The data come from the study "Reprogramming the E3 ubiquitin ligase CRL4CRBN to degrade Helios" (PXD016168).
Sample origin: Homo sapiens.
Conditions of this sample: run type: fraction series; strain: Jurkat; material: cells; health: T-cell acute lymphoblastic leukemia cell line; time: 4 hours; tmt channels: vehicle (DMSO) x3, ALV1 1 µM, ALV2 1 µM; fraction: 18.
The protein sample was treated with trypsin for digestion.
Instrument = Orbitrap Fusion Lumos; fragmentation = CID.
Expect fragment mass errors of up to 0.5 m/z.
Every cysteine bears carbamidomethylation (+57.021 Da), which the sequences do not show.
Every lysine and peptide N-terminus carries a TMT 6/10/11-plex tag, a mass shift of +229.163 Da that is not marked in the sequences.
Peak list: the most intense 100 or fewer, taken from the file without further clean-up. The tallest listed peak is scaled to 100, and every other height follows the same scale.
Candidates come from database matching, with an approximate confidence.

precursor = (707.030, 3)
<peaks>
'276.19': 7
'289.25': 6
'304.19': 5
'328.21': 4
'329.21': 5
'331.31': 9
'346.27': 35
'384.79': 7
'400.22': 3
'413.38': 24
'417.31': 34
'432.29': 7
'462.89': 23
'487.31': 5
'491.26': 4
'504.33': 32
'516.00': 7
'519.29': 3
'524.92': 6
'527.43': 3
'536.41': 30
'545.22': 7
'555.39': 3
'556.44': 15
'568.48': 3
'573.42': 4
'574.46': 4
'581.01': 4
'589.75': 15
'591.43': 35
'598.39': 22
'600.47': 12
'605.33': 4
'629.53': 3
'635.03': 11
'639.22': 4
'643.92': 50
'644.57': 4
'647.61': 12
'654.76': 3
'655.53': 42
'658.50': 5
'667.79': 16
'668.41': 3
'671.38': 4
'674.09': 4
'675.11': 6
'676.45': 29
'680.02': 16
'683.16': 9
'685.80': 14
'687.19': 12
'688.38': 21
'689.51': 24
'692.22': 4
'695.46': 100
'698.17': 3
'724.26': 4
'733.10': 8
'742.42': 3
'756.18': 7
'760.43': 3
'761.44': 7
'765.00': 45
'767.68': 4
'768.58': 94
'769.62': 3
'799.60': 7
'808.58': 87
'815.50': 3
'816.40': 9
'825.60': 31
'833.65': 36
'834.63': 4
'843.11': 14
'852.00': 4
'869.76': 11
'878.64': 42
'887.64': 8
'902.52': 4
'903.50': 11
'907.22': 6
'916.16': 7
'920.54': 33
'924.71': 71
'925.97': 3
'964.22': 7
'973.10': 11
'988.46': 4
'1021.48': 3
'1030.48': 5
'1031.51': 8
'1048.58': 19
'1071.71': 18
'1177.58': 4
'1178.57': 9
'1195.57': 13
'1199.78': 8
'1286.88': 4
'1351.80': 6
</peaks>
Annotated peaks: 289.25 [y2]; 346.27 [y3]; 417.31 [y4]; 504.33 [y5]; 591.43 [y6]; 833.65 [y8]; 920.54 [y9]; 1048.58 [y10]; 524.92 [y10(2+)]; 1195.57 [y11]; 598.39 [y11(2+)]; 1351.80 [y13]; 676.45 [y13(2+)]; 733.10 [y14(2+)]; 331.31 [b1]; 556.44 [b3]; 655.53 [b4]; 768.58 [b5]; 825.60 [b6]; 413.38 [b6(2+)]; 924.71 [b7]; 462.89 [b7(2+)]; 1071.71 [b8]; 536.41 [b8(2+)]; 1199.78 [b9]; 600.47 [b9(2+)]; 1286.88 [b10]; 643.92 [b10(2+)]; 765.00 [b12(2+)]; 808.58 [b13(2+)]; 852.00 [b14(2+)]; 887.64 [b15(2+)]; 916.16 [b16(2+)]; 973.10 [b17(2+)]; 329.21 [y3-NH3]; 487.31 [y5-NH3]; 573.42 [y6-H2O]; 688.38 [y7-NH3]; 815.50 [y8-H2O]; 816.40 [y8-NH3]; 902.52 [y9-H2O]; 903.50 [y9-NH3]; 1031.51 [y10-NH3]; 1177.58 [y11-H2O]; 1178.57 [y11-NH3]; 635.03 [b10-H2O(2+)]; 843.11 [b14-H2O(2+)]; 878.64 [b15-H2O(2+)]; 769.62 [b5 13C]; 834.63 [y8 13C]
Possible peptides:
1. TPQVIGVM(+15.99)QSQNSSAGNR [very strong]
Modified residues: oxidation on M8
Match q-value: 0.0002
Measured neutral mass: 2118.068 Da
Residues the ladder does not order: P2-Q3, Q11-N12